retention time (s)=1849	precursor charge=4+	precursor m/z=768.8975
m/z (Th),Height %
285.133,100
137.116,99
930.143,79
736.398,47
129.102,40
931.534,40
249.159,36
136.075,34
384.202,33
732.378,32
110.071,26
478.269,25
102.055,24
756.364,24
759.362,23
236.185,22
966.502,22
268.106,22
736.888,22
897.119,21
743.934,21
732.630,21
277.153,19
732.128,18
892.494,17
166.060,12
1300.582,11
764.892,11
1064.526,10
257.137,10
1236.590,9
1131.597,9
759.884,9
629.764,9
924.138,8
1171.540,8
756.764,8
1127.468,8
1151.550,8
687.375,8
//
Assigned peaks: y8 931.534; y10 +AE 1131.597; y13^2+ +KVK 743.934; y18^2+ 966.502; y19^3+ +K 687.375; y25^3+ 897.119; y26^3+ +V 930.143; y27^4+ +H 732.128; b2 +FH 285.133; b3 +V 384.202; a2 257.137; imm E 102.055; imm H 110.071; y27^4+ isotope 732.378; y27^4+ 2nd isotope 732.630
Proposed sequence: FHVEEEGKGKDASGN[+0.9840]KVKAEPAKIEAFR
Assignment confidence: highly likely
Precursor mass error: -2.2 ppm; Explained intensity: 46%; Backbone bonds with an ion: 8 of 27; From protein: Phosphoglycerate kinase 1 (PGK1, P00558); Position in protein: 124-151

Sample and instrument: Organism: Homo sapiens. The study combines limited proteolysis with SILAC to find proteins whose conformation differs between the non-tumorigenic breast epithelial cell line MCF-10A and the breast cancer cell line MCF-7. Lysates from the two labelled cell lines were mixed and digested either with proteinase K then trypsin, or with trypsin alone. MCF-7 versus MCF-7 mixes served as a null control. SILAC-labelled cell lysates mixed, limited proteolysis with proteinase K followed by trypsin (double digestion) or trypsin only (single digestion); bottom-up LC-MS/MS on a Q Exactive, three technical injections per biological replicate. Conditions of this sample: material: cell lysate; method: SILAC, Q Exactive; silac pair: MCF-10A vs MCF-7. Digestion of the proteins employed trypsin. The data were collected using HCD fragmentation.